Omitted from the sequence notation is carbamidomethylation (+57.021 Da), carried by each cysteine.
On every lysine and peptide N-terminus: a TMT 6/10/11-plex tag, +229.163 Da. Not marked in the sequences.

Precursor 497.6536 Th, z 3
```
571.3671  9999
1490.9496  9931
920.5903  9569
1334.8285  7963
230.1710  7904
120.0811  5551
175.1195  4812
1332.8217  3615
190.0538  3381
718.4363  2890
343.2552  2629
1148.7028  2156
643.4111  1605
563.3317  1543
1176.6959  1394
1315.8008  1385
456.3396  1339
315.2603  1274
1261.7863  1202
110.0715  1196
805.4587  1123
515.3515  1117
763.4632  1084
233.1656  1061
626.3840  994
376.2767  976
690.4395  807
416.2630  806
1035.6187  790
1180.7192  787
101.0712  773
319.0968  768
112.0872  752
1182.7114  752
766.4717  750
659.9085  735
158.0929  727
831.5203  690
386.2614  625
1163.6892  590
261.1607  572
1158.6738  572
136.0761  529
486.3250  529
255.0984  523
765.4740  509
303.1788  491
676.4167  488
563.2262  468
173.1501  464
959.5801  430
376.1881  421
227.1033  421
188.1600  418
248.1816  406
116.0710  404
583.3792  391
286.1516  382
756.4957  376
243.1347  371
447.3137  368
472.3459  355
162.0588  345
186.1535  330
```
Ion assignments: 175.12 y1 +R, 920.59 y5, 1035.62 y6 +D, 1148.70 y7 +L, 343.26 b1 +L, 456.34 b2 +L, 571.37 b3 +D, 718.44 b4 +F, 831.52 b5 +L, 959.58 b6 +Q, 158.09 y1-17, 515.35 y2-17, 643.41 y3-17, 756.50 y4-17, 315.26 a1, 690.44 a4, 1490.95 p, 233.17 internal-FL-28, 261.16 internal-FL, 376.19 internal-LDF, 486.33 internal-QK, 101.07 imm(Q), 112.09 imm(R-17), 120.08 imm(F), 230.17 cleaved tag
Call: LLDFLQKR, confident, 99%
PTMs: only the fixed ones
Theoretical neutral mass: 1489.9386 Da
Matched intensity: 63%
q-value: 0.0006
Source protein: Transcription factor SPT20 homolog (SUPT20H, Q8NEM7)
Observed mass: 1489.939 Da
Order not shown by the fragments: none

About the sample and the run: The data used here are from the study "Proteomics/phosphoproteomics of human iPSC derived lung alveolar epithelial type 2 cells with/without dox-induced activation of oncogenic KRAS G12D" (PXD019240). organism=Homo sapiens. Enzyme: trypsin. Data acquired on Q Exactive HF-X. The software merged each recognised isotope cluster into one peak at charge 1.